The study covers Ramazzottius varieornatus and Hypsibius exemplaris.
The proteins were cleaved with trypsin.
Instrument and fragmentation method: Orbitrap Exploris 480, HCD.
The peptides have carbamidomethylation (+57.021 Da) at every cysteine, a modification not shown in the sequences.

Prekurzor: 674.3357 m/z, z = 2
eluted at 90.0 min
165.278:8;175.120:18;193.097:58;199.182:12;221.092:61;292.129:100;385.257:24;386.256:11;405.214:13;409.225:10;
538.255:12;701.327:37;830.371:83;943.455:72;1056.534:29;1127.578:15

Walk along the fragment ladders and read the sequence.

A neutral mass of 1346.657 Da follows from the precursor at m/z 674.3357 with charge 2+.

Beginning at water plus a proton (19.018), read the y ions from the C-terminus:
y1 175.120: +156.102 = R
y3 409.225: +234.105 = possibly A + Y, or F + S, or H + P
y4 538.255: +129.030 = E
y5 701.327: +163.072 = Y
y6 830.371: +129.044 = E
y7 943.455: +113.084 = L/I
y8 1056.534: +113.079 = L/I
y9 1127.578: +71.044 = A
The last y ion falls 220.09 short of MH+, which corresponds to possibly G + Y

The b ladder begins at 1.007 (a proton) and is read from the N-terminus:
b2 221.092: +220.085 = possibly G + Y
b3 292.129: +71.037 = A
b4 405.214: +113.085 = L/I

Result: [gap 220.085]ALLEYE[gap 234.105]R, incomplete where a mass is shown. Each L may be isoleucine.

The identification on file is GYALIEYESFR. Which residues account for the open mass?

220.085 Da is GY, whose residues add up to 220.085.
234.105 Da is SF, whose residues add up to 234.100.
Its calculated mass is 1346.651 Da, and the precursor gives 1346.657.

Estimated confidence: almost certain, 99%
Annotation: y1 (175.120); y3 (409.225); y4 (538.255); y5 (701.327); y6 (830.371); y7 (943.455); y8 (1056.534); y9 (1127.578); b2 (221.092); b3 (292.129); b4 (405.214); a2 (193.097)